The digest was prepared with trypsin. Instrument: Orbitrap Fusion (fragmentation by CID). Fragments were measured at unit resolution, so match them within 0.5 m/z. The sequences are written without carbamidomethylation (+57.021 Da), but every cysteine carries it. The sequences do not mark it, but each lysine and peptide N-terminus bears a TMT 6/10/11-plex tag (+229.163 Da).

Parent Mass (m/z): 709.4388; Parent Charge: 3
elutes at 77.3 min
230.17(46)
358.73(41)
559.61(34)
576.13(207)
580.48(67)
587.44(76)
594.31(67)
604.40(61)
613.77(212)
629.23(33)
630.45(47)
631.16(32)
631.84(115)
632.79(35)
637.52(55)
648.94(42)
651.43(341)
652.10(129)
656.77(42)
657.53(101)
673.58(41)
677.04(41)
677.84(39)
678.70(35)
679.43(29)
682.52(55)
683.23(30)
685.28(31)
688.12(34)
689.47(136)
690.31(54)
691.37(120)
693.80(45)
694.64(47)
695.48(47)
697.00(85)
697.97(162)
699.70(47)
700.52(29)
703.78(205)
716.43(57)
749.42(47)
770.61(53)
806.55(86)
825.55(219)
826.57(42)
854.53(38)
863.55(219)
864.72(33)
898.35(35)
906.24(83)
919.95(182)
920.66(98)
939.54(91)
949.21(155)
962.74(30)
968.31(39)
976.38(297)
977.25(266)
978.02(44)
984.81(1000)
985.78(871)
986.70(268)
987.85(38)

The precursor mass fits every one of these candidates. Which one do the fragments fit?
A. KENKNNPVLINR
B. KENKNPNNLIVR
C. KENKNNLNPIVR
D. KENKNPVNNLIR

D: KENKNPVNNLIR.

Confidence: 0.99
Annotated peaks: 629.23 (y5); 825.55 (y7); 939.54 (y8); 648.94 (y9 2+); 770.61 (y11 2+); 587.44 (b1); 716.43 (b2); 806.55 (b8 2+); 863.55 (b9 2+); 576.13 (b9 3+); 919.95 (b10 2+); 613.77 (b10 3+); 651.43 (b5 2+ or b11 3+); 703.78 (prec-H2O 3+); 826.57 (y7 M+1)